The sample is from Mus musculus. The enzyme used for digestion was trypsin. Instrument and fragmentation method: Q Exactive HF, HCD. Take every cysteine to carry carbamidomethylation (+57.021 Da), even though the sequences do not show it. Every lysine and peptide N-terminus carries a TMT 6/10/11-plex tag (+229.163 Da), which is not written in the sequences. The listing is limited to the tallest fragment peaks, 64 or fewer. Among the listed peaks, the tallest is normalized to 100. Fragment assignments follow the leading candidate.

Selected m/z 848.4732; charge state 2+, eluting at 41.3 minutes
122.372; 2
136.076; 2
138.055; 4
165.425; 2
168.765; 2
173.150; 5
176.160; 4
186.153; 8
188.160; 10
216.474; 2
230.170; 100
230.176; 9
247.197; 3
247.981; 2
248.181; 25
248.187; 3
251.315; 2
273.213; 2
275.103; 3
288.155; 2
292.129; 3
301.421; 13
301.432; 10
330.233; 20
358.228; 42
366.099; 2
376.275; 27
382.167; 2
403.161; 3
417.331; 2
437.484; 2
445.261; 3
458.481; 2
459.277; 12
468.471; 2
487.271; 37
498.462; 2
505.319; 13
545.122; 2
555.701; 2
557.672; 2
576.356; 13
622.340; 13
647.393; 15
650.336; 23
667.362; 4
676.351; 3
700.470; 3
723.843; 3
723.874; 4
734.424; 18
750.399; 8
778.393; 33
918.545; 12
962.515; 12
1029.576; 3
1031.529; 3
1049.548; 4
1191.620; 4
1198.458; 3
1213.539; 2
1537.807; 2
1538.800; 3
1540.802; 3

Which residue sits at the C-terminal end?
K, lysine.

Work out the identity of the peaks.
immonium Y (136.076), cleaved tag (230.170), internal-YQ (292.129), a1 (330.233), b1 (358.228), y1 (376.275), a2 (459.277), b2 (487.271), y2 (505.319), y3 (576.356), a3 (622.340), y4 (647.393), b3 (650.336), y5 (734.424), a4 (750.399), b4 (778.393), y7 (918.545), b6 (962.515), y8-NH3 (1029.576), b7-H2O (1031.529), b7 (1049.548), b9 (1191.620)

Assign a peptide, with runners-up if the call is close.
QEYQALSAAEK
Confidence in the match: 99%

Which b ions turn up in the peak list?
b1, b2, b3, b4, b6, b7 and b9.

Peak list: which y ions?
y1, y2, y3, y4, y5 and y7.

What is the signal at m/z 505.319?
The ion y2 gives the peak at m/z 505.319; it corresponds to the last 2 residues (EK), charge 1+.

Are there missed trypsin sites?
No missed sites.